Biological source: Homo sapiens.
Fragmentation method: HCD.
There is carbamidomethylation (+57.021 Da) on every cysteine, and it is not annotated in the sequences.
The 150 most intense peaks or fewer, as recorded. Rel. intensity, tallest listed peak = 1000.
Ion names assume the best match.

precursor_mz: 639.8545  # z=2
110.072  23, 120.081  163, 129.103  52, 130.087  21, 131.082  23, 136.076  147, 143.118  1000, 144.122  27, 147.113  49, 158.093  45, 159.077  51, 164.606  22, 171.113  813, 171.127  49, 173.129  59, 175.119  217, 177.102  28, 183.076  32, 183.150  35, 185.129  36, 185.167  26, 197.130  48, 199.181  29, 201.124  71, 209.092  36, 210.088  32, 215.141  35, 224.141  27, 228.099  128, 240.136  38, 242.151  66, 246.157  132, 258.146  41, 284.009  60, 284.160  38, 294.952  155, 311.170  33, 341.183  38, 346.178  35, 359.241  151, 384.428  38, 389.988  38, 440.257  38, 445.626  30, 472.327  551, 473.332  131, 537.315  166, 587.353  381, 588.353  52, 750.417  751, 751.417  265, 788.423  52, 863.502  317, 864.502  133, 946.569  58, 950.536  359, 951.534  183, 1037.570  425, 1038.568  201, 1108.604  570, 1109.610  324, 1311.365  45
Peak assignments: 175.12 = y1; 246.16 = y2; 359.24 = y3; 472.33 = y4; 587.35 = y5; 750.42 = y6; 863.50 = y7; 950.54 = y8; 1037.57 = y9; 1108.60 = y10; 171.11 = b2; 242.15 = b3; 158.09 = y1-NH3; 224.14 = b3-H2O; 311.17 = b4-H2O; 143.12 = a2; 131.08 = AS-CO internal; 159.08 = AS internal; 173.13 = SL-CO internal; 185.13 = LA internal; 201.12 = SL internal; 240.14 = VAS-H2O internal; 258.15 = VAS internal; 136.08 = imm Y; 144.12 = a2 iso1; 473.33 = y4 iso1; 588.35 = y5 iso1; 751.42 = y6 iso1; 864.50 = y7 iso1; 951.53 = y8 iso1; 1038.57 = y9 iso1; 1109.61 = y10 iso1
Shortlist:
  AVASSLYDILAR (high)
Modifications: none; Formula: C57H95N15O18; Theoretical neutral mass: 1277.6980 Da; Error: -2.7 ppm; Share of listed intensity explained: 83%; Species: Homo sapiens; Observed mass: 1277.694 Da; Order not shown by the fragments: A1-V2